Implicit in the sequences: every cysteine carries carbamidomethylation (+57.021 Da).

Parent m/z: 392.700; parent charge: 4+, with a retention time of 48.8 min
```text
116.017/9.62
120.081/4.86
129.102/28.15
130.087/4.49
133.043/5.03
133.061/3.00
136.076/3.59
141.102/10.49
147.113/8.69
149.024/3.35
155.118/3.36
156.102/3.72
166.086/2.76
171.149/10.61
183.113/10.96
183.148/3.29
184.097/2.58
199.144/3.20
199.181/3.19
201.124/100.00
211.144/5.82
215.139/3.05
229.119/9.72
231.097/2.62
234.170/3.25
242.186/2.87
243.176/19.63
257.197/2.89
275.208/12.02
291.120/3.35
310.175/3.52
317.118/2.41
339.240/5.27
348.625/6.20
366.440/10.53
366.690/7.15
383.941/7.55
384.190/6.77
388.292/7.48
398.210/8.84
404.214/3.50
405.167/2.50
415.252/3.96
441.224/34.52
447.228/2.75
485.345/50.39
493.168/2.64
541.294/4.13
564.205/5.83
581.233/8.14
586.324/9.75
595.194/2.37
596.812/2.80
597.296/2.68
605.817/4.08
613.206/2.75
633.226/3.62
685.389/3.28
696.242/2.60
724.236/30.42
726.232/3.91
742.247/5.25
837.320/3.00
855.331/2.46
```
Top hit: DLEEDHACIPLKK [0.99]
Modifications: only the fixed ones
Theoretical neutral mass: 1566.7712 Da
Explained intensity: 52%
Bonds covered: 8 of 12
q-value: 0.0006
Precursor neutral mass: 1566.771 Da
Fragment assignments: 129.102: y1-H2O, 130.087: y1-NH3, 133.043: imm C(cam), 147.113: y1, 183.148: int IP-CO, 201.124: a2, 211.144: int IP, 229.119: b2, 242.186: int LK, 243.176: y4 2+, 257.197: y2-H2O, 275.208: y2, 339.240: int PLK, 388.292: y3, 404.214: y10 3+, 415.252: y7 2+, 447.228: y11 3+, 485.345: y4, 541.294: y9 2+, 596.812: y10-H2O 2+, 605.817: y10 2+

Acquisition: Species listed for the study: Caenorhabditis briggsae and Pristionchus pacificus. Gravid adult lysate immunoprecipitation; short SDS-PAGE run, in-gel trypsin digestion, StageTip desalting; nano-LC C18 94 min gradient on Q Exactive Plus, top 10 data-dependent acquisition, label-free quantification with MaxQuant. The sample: material: whole animals (gravid adults); genotype: wild type; treatment: IgG control (rabbit IgG); time: adult; extract: immunoprecipitation. The enzyme used for digestion was trypsin. Acquisition: HCD on Q Exactive Plus.